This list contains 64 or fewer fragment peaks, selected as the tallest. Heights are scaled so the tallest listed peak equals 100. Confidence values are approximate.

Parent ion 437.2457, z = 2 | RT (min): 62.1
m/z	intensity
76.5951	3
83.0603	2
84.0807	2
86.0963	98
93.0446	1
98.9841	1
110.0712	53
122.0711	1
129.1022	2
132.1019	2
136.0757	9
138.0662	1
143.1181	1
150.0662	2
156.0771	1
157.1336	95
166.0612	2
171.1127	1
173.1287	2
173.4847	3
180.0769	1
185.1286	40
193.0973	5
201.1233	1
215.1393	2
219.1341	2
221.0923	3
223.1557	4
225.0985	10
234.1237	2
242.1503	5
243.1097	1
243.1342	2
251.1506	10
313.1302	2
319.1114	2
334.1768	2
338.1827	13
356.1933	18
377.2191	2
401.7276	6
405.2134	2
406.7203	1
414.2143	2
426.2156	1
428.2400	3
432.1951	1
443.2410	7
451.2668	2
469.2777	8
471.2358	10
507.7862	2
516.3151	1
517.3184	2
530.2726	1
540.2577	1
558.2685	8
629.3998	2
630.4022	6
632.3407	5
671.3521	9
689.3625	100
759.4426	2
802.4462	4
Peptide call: ALGYLHSL (0.35); ALGYLHSI (0.25); AIGYIHSL (0.25); AIGYLHSL (0.15)
Measured neutral mass: 872.477 Da
What each peak is (top candidate):
86.0963  Imm-L/I
110.0712  Imm-H
132.1019  y1
136.0757  Imm-Y
143.1181  internal LG-CO
157.1336  a2
171.1127  internal LG
185.1286  b2
193.0973  internal GY-CO
201.1233  y2-H2O
219.1341  y2
221.0923  internal GY
223.1557  internal LH-CO
225.0985  internal HS
242.1503  b3
251.1506  internal LH
334.1768  internal LGY
338.1827  y3-H2O
356.1933  y3
377.2191  a4
401.7276  y7++
405.2134  b4
414.2143  internal YLH
428.2400  prec-H2O++
451.2668  y4-H2O
469.2777  y4
471.2358  internal GYLH
632.3407  y5
671.3521  y6-H2O
689.3625  y6
802.4462  y7

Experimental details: Sampled organism(s): Homo sapiens. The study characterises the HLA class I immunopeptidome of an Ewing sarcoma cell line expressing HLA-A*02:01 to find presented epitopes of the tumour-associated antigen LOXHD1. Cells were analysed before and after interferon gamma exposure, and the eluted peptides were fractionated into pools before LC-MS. Conditions of this sample: run type: fraction series; strain: SK-N-MC expressing HLA-A*02:01; material: cells; health: Ewing sarcoma; treatment: interferon gamma; dose: 100 IU/mL; time: 24 h; extract: HLA class I peptides (bb7.2 immunoprecipitation); fraction: 2. No enzymatic digestion preceded the measurement of these peptides. Recorded with HCD fragmentation (instrument: Orbitrap Fusion).